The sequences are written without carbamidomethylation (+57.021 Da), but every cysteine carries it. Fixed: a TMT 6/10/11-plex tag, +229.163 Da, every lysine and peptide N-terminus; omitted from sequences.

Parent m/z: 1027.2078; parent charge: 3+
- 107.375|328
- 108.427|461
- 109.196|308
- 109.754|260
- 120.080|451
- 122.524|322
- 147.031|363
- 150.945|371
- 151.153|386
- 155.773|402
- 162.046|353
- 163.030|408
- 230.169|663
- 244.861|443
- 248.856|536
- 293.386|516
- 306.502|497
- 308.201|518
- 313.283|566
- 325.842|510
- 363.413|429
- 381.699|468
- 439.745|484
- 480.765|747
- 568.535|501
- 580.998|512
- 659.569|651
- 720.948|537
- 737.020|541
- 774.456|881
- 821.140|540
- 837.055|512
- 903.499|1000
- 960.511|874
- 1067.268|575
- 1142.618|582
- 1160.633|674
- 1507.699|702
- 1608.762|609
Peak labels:
230.169  cleaved tag
774.456  b6
903.499  b7
960.511  b8
1142.618  b10-18
1160.633  b10
1507.699  y14
1608.762  y15
Likeliest peptide: TATSLAEGLSLVVTPDSIHSVAPENEGR [60%] or another sequence or form [40%]
Neutral mass: 3078.602 Da

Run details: The sample comes from Felis catus. Proteolysis was carried out with trypsin. The peptides were measured on Orbitrap Fusion Lumos.